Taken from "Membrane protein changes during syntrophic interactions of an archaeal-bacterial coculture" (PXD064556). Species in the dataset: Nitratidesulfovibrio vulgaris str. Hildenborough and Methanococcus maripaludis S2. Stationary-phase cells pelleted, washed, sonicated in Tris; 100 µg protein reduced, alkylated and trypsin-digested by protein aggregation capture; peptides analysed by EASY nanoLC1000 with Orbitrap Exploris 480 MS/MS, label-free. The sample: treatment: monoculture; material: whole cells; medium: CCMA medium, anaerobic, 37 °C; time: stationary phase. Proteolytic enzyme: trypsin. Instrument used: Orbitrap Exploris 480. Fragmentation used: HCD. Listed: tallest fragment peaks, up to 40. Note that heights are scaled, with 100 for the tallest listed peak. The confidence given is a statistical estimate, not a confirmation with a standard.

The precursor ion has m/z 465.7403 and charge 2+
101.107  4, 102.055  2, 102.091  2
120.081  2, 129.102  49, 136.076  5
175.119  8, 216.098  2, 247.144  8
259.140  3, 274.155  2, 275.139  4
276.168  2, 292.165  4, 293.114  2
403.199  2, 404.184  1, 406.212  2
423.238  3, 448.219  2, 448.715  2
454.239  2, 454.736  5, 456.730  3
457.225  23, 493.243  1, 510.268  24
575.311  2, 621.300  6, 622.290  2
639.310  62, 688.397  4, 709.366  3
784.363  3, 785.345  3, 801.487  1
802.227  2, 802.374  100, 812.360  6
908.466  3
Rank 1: KYESFTR (almost certain, 99%)
Mods: none
Chemical formula: C42H63N11O13
Precursor mass error: +5.8 ppm
Backbone bonds with an ion: 6 of 6
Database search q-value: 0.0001
Annotated peaks:
ion	m/z
y1	175.119
y2	276.168
y3	423.238
y4	510.268
y5	639.310
y6	802.374
b2	292.165
y2-NH3	259.140
y3-NH3	406.212
y4-NH3	493.243
y5-H2O	621.300
y5-NH3	622.290
y6-H2O	784.363
y6-NH3	785.345
b2-H2O	274.155
b2-NH3	275.139
b3-H2O	403.199
b3-NH3	404.184
a1	101.107
parent-H2O++	456.730
parent-NH3++	457.225
internal-YE	293.114
Imm-E	102.055
Imm-F	120.081
Imm-Y	136.076